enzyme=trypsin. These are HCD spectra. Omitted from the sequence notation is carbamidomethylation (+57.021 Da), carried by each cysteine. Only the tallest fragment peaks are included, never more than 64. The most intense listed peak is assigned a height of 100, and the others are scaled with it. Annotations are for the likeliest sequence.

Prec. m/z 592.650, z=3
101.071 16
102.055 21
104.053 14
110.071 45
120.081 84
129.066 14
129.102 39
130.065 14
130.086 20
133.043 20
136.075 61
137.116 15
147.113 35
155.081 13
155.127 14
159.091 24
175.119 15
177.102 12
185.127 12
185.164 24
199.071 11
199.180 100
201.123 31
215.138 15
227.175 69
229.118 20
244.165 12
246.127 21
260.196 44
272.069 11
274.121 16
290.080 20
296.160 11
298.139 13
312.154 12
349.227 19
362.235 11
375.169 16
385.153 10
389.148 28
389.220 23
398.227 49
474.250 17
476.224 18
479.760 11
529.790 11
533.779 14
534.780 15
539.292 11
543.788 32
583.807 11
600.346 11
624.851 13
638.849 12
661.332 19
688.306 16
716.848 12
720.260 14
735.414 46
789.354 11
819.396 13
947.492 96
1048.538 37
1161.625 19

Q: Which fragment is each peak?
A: 147.113 y1 +K, 260.196 y2 +L, 735.414 y6, 947.492 y8 +PD, 474.250 y8++, 1048.538 y9 +T, 1161.625 y10 +L, 661.332 y11++ +C, 227.175 b2 +IL, 129.102 y1-H2O, 130.086 y1-NH3, 716.848 y12-H2O++, 199.180 a2, 375.169 int. CLT, 389.148 int. VEC, 476.224 int. DFRG, 688.306 int. PDFRGD, 102.055 E immonium, 120.081 F immonium, 133.043 C(cam) immonium

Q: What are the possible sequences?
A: ILVECLTPDFRGDLK
Est. probability: 99%
Other contenders: none in contention

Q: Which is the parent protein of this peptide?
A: Lipoyl synthase, mitochondrial (LIAS, O43766), residues 207 to 221.